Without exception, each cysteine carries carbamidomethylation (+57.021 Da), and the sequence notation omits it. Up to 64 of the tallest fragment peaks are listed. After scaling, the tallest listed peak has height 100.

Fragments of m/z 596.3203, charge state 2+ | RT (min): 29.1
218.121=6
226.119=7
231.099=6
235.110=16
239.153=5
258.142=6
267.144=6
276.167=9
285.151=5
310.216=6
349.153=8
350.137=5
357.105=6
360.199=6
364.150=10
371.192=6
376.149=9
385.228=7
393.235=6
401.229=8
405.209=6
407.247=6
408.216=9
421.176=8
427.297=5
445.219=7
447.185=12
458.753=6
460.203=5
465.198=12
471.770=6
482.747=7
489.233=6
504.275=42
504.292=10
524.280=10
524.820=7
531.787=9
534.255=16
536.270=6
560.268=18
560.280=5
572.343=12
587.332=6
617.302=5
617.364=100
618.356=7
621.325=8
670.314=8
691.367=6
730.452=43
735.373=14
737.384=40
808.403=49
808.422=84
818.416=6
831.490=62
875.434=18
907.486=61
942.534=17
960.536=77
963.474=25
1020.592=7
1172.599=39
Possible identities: {"NGIVAYDALQK": "probable, 90%"}
Mods: none | Precursor error: -2.9 ppm | Cleavages seen: 4 of 10 | Measured neutral mass: 1190.626 Da | Order not shown by the fragments: N1-G2, Y6-K11
Peak identities:
218.121=6 (n/a)
226.119=7 (n/a)
231.099=6 (n/a)
235.110=16 (n/a)
239.153=5 (n/a)
258.142=6 (y2-NH3)
267.144=6 (b3-H2O)
276.167=9 (n/a)
285.151=5 (b3)
310.216=6 (n/a)
349.153=8 (n/a)
350.137=5 (n/a)
357.105=6 (n/a)
360.199=6 (n/a)
364.150=10 (n/a)
371.192=6 (n/a)
376.149=9 (n/a)
385.228=7 (n/a)
393.235=6 (n/a)
401.229=8 (n/a)
405.209=6 (n/a)
407.247=6 (n/a)
408.216=9 (n/a)
421.176=8 (n/a)
427.297=5 (n/a)
445.219=7 (n/a)
447.185=12 (n/a)
458.753=6 (n/a)
460.203=5 (n/a)
465.198=12 (n/a)
471.770=6 (n/a)
482.747=7 (n/a)
489.233=6 (n/a)
504.275=42 (n/a)
504.292=10 (n/a)
524.280=10 (n/a)
524.820=7 (n/a)
531.787=9 (n/a)
534.255=16 (n/a)
536.270=6 (n/a)
560.268=18 (n/a)
560.280=5 (n/a)
572.343=12 (n/a)
587.332=6 (n/a)
617.302=5 (n/a)
617.364=100 (n/a)
618.356=7 (n/a)
621.325=8 (n/a)
670.314=8 (n/a)
691.367=6 (n/a)
730.452=43 (n/a)
735.373=14 (n/a)
737.384=40 (y6)
808.403=49 (n/a)
808.422=84 (y7)
818.416=6 (n/a)
831.490=62 (n/a)
875.434=18 (n/a)
907.486=61 (y8)
942.534=17 (n/a)
960.536=77 (n/a)
963.474=25 (n/a)
1020.592=7 (y9)
1172.599=39 (n/a)

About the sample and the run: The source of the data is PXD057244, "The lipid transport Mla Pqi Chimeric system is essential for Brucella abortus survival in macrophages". The sample is from Brucella abortus. Sample conditions: material: cell lysate; extract: Strep-tag affinity pull-down of MpcA (MagStrep XT beads). Peptides were generated by digestion with trypsin. The instrument was timsTOF Pro.